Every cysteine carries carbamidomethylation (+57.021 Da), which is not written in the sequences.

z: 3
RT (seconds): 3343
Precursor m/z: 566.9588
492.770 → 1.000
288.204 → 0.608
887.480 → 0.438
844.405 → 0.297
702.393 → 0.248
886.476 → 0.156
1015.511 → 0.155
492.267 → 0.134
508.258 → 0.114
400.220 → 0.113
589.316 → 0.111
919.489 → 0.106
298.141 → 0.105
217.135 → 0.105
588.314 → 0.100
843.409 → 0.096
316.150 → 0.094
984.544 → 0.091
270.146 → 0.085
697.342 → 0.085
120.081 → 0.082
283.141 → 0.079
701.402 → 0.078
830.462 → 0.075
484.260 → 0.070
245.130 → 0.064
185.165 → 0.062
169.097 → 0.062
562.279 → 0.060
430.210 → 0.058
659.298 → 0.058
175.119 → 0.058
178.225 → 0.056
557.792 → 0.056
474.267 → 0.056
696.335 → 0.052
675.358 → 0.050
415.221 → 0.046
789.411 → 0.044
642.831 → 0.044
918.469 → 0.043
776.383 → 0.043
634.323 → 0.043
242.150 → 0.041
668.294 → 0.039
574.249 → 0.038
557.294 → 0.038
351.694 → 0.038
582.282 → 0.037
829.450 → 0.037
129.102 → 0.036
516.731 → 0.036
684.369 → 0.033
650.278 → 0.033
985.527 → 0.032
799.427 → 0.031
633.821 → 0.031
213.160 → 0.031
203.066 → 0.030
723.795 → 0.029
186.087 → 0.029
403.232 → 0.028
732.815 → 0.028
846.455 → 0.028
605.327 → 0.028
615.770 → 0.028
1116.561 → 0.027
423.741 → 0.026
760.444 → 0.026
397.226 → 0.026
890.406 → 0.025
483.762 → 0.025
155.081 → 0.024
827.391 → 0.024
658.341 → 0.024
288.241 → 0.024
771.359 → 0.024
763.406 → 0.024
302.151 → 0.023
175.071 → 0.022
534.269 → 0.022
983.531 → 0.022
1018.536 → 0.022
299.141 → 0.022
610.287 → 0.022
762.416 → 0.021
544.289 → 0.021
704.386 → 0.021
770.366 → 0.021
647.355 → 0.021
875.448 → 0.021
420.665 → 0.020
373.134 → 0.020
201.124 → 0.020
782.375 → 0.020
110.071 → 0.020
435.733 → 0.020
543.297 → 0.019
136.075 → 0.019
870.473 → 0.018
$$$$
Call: DSLVPATPENIQEASK (fairly confident)
Theoretical neutral mass: 1697.8472 Da
Bond coverage: 9 of 15
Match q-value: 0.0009
Measured neutral mass: 1697.855 Da
Stretches of unproven order: D1-S2, P5-A6, Q12-K16
Fragment assignments: 562.279 (y5), 675.358 (y6), 789.411 (y7), 918.469 (y8), 1015.511 (y9), 508.258 (y9^2), 1116.561 (y10), 642.831 (y12^2), 203.066 (b2), 316.150 (b3), 415.221 (b4), 684.369 (b7), 129.102 (y1-H2O), 658.341 (y6-NH3), 633.821 (y12-H2O^2), 634.323 (y12-NH3^2), 298.141 (b3-H2O), 763.406 (b8-H2O), 175.071 (a2)
Looks chimeric with: FPGQLNADLR/2 at m/z 565.80, with 175.119 (y1), 245.130 (b2), 288.204 (y2), 302.151 (b3), 403.232 (y3), 430.210 (b4), 474.267 (y4), 543.297 (b5), 588.314 (y5), 886.476 (y8), 983.531 (y9)

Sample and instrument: The sample was digested using trypsin. Data were collected with HCD fragmentation on Orbitrap Fusion Lumos.